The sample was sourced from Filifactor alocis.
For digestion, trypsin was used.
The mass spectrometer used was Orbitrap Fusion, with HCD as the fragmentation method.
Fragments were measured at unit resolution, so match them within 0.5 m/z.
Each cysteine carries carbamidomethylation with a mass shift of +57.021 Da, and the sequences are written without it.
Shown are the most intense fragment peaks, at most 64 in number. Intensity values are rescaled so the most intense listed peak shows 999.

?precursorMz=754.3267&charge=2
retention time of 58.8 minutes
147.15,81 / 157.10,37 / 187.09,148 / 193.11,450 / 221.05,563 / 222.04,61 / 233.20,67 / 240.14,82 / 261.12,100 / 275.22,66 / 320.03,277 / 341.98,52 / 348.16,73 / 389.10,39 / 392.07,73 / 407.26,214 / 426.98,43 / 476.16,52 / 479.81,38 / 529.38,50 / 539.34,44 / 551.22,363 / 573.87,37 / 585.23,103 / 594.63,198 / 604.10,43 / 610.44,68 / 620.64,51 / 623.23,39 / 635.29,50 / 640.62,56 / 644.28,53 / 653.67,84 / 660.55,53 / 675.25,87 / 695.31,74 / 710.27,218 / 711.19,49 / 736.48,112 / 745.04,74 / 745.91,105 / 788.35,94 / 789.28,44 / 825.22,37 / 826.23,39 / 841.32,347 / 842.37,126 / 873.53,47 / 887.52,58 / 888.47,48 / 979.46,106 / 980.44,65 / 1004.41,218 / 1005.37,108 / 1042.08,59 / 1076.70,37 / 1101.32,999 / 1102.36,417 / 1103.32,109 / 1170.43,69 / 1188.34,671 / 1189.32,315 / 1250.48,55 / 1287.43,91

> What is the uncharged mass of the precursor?
The neutral mass is 1506.639 Da, from (m/z − 1.00728) × 2.

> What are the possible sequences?
GYVSPYMSTDMEK
Est. probability: 0.99

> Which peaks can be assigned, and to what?
1101.32 → y_9
1188.34 → y_10
221.05 → b_2
193.11 → a_2
1102.36 → y_9 M+1
551.22 → y_9++
841.32 → y_7
1189.32 → y_10 M+1
320.03 → b_3
710.27 → y_6
1004.41 → y_8
407.26 → y_3 or b_4
594.63 → y_10++
842.37 → y_7 M+1
1005.37 → y_8 M+1
1287.43 → y_11
147.15 → y_1
1170.43 → y_10-H2O
644.28 → y_11++
476.16 → a_5
711.19 → y_6 M+1
623.23 → y_5

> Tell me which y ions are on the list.
y1, y5, y6, y7, y8, y9, y10 and y11.